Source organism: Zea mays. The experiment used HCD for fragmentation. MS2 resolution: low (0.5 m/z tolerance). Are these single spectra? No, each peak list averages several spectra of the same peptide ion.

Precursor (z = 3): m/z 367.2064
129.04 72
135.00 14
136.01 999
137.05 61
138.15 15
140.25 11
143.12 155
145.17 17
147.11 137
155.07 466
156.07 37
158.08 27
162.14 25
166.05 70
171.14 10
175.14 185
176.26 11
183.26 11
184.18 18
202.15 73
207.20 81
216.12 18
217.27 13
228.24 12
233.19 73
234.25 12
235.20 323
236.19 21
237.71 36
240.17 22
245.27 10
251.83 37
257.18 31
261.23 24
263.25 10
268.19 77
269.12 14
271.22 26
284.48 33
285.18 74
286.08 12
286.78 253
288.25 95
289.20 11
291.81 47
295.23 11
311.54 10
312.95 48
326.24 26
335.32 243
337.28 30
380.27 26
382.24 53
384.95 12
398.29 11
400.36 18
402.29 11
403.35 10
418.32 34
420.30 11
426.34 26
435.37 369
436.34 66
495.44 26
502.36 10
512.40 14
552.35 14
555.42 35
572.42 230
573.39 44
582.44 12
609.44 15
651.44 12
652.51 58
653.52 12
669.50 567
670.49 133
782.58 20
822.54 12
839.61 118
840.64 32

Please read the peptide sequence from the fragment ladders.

With m/z 367.2064 and charge 3+, the precursor has a neutral mass of 1098.597 Da.

y series from the C-terminal end, starting value H2O + H+ (19.018):
y1 175.14: +156.12 = R
y2 288.25: +113.11 = L/I
y3 435.37: +147.12 = F
y4 572.42: +137.05 = H
y5 669.50: +97.08 = P
y6 782.58: +113.08 = L/I
y7 839.61: +57.03 = G
From the last y ion up to MH+: 259.99 = possibly E + M, or F + L/I, or L/I + M(+15.99), or P + Y (order not shown)

Combined: (259.99 Da)GLPHFLR. These steps give only the mass of each gap. Leu and Ile weigh the same, so both are written L.

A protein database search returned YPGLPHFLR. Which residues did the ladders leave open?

YP accounts for the 259.99 gap (calc. 260.116).
Total: 1098.597 Da calculated, 1098.597 Da from the precursor.

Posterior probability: 99%
Peak annotations:
imm(Y)	136.01
y5	669.50
y3	435.37
y4(2+)	286.78
y5(2+)	335.32
y4	572.42
y1	175.14
y5 M+1	670.49
y7	839.61
y2	288.25
b4-18(2+)	207.20
a2	233.19
y3 M+1	436.34
y4 M+1	573.39
y4-17	555.42
y3-17	418.32
y7 M+1	840.64
y2-17	271.22
b2	261.23
y6	782.58